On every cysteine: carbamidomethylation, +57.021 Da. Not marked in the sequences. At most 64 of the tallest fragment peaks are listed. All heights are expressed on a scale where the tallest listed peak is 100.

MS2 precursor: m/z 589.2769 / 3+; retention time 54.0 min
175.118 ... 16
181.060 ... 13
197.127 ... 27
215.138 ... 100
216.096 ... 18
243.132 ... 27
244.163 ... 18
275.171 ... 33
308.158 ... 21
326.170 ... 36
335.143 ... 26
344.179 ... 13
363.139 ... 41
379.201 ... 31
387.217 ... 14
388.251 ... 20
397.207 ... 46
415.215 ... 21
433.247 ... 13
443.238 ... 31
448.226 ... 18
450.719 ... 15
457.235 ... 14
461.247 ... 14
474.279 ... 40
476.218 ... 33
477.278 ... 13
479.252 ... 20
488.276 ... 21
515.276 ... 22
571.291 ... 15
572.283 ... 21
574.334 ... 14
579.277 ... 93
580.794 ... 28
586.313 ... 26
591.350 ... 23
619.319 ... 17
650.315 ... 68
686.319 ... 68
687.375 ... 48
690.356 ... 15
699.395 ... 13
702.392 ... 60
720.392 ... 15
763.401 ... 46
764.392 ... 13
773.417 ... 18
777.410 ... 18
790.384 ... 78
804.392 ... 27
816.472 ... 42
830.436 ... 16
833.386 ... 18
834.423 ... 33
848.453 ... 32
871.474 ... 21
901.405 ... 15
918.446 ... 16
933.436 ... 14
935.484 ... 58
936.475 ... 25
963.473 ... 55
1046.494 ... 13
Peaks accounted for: y(4) (488.28), y(5) +M (619.32), y(6) +A (690.36), y(7) +N (804.39), y(8) +E (933.44), b(4) (443.24), b(5) +Q (571.29), b(6) +D (686.32), b(7) +F (833.39), b(6)-NH3^2+ (335.14)
Peptide call: RASQQDFENAMNQVK
Match confidence: highly likely, 90%
PTMs: none | Precursor error: -7.0 ppm | Share of listed intensity explained: 14% | Backbone bonds with an ion: 8 of 14 | Termini: one end was not made by the enzyme

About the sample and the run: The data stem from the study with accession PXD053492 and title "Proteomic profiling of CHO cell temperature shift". Sampled organism(s): Cricetulus griseus. Recorded for this sample: strain: CHO-K1 (monoclonal antibody producing); material: cells; medium: SFM-II; treatment: temperature shift to 31 °C. Enzyme used for proteolysis: trypsin. Setup: Orbitrap Eclipse, HCD.